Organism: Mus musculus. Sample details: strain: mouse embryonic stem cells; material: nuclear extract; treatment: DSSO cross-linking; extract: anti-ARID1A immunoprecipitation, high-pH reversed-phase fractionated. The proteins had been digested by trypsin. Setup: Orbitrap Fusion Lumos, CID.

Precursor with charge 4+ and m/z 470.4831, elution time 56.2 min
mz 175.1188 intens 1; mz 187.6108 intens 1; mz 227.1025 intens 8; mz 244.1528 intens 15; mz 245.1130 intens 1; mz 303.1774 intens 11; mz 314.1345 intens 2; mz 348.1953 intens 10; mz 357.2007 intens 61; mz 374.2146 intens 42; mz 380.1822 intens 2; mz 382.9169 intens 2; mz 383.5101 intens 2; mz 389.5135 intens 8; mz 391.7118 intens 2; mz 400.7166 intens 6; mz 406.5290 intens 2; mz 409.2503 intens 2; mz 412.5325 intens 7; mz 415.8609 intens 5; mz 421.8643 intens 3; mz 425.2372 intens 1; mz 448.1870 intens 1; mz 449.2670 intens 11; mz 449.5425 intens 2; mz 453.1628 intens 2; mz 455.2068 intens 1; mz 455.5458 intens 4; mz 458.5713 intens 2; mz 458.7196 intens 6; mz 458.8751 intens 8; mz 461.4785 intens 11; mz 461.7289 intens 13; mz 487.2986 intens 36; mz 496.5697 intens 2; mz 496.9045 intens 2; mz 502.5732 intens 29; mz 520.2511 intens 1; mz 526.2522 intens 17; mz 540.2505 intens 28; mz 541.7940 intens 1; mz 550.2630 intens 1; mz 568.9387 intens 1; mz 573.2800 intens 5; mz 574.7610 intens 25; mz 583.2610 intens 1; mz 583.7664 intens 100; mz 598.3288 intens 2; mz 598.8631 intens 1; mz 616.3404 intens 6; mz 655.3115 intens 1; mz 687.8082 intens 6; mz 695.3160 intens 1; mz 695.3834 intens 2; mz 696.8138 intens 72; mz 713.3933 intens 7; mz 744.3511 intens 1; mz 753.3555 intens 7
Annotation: y1 at 175.1188, y2 at 303.1774, y3 at 374.2146, y3²⁺ at 187.6108, y4 at 487.2986, y4²⁺ at 244.1528, y5 at 616.3404, y6 at 713.3933, y6²⁺ at 357.2007, y7²⁺ at 400.7166, b7²⁺ at 458.7196, b8²⁺ at 540.2505, b9²⁺ at 583.7664, b9³⁺ at 389.5135, b10³⁺ at 421.8643, b11²⁺ at 696.8138, b12²⁺ at 753.3555, b12³⁺ at 502.5732, b13³⁺ at 526.2522, b14³⁺ at 568.9387, y5-H2O at 598.3288, y6-H2O at 695.3834, y6-H2O²⁺ at 348.1953, y7-H2O²⁺ at 391.7118, b9-H2O²⁺ at 574.7610, b11-H2O²⁺ at 687.8082, b12-H2O²⁺ at 744.3511, int PE at 227.1025, int SPE at 314.1345
ID: RRDEDMLYSPELAQR (confidence 99%)
Elemental formula: C78H127N25O27S
Calculated monoisotopic mass: 1877.9054 Da
Precursor mass error: -1.1 ppm
Intensity explained: 84%
Cleavages seen: 8 of 14
Organism: Mus musculus
Neutral mass: 1877.903 Da
Residues the ladder does not order: R1-L7